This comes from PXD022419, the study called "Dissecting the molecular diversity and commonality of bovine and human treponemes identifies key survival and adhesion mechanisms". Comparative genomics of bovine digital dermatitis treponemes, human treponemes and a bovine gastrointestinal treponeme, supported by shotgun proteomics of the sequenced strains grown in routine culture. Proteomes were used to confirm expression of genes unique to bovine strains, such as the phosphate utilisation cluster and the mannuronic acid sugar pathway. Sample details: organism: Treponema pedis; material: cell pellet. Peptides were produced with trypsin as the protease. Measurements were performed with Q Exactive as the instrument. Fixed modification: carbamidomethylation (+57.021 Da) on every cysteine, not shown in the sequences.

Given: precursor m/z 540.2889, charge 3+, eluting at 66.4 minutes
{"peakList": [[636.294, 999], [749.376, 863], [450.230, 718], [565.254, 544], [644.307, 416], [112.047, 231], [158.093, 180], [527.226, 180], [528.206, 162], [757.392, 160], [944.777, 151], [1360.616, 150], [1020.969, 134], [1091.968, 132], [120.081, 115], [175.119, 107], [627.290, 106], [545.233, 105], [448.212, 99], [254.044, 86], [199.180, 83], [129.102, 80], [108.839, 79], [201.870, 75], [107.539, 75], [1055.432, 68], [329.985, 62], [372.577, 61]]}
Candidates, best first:
- QMGLDVLLLADSTSR [99%]
Mods: none; Chemical formula: C68H119N19O24S; Calculated monoisotopic mass: 1617.8396 Da; Intensity explained: 71%; Bond coverage: 8 of 14; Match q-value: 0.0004; Stretches of unproven order: Q1-D5, S12-S14
Annotation: 636.294 y6, 749.376 y7, 450.230 y4, 565.254 y5, 644.307 b6, 158.093 y1-NH3, 527.226 b5-H2O, 528.206 b5-NH3, 757.392 b7, 175.119 y1, 545.233 b5